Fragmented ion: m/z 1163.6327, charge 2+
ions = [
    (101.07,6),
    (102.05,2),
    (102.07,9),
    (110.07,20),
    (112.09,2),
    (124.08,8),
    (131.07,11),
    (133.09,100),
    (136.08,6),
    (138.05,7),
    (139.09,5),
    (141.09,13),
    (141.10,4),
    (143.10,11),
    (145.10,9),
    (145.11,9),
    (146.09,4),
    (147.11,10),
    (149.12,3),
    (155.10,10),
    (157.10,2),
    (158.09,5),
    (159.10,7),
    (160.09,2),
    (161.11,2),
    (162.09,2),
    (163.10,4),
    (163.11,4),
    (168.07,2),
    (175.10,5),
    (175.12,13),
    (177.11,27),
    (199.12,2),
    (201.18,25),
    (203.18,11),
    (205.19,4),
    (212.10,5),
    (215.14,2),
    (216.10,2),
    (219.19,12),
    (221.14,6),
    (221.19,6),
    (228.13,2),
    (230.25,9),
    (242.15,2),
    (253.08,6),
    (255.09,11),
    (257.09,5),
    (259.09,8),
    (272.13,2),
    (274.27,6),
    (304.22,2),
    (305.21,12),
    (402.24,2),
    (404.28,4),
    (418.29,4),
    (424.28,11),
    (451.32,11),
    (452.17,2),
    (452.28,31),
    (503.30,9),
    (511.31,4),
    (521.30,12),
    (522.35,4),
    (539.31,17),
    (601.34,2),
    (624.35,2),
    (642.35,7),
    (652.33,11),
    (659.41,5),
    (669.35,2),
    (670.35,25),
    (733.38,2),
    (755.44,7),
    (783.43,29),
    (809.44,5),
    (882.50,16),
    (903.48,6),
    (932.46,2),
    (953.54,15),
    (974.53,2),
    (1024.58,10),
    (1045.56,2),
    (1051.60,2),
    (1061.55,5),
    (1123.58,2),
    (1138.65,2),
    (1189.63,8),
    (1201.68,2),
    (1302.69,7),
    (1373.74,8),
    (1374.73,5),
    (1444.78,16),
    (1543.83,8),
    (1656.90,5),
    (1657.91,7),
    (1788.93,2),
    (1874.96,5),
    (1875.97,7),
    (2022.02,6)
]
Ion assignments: y1 +R 175.12; y3 +LN 402.24; y4 +T 503.30; y6 +TE 733.38; y8 +GL 903.48; y9 +A 974.53; y10 +S 1061.55; y11 +Q 1189.63; y12 +I 1302.69; y13 +A 1373.74; y14 +A 1444.78; y15 +V 1543.83; y16 +L 1656.90; b1 +[iTRAQ8plex]-F 452.28; b2 +S 539.31; b3 +M 670.35; b4 +L 783.43; b5 +V 882.50; b6 +A 953.54; b7 +A 1024.58; y1-NH3 158.09; y2-NH3 272.13; b2-H2O 521.30; b3-H2O 652.33; a1 424.28; a2 511.31; a3 642.35; a4 755.44; int. SAG 216.10; int. VAA 242.15; imm(Q) 101.07; imm(E) 102.05; imm(R-NH3) 112.09; cleaved tag 305.21; y16 M+1 1657.91
Suggested sequence: [iTRAQ8plex]-FSMLVAAIQSAGLTETLNR
Match confidence: 0.99
Competing matches: nothing close
Chemical formula: C95[13C]7H172N27[15N]O31S; Calculated mass: 2325.2669 Da; Precursor mass error: -6.9 ppm; Cleavages seen: 15 of 18; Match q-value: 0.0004; Protein match: Transforming growth factor-beta-induced protein ig-h3 (TGFBI, Q15582); Protein's organism: Homo sapiens

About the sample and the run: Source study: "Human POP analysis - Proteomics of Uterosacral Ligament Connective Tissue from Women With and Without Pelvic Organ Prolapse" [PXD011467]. Taxonomy: Homo sapiens. The sample was digested using trypsin. The measurements were made on Q Exactive.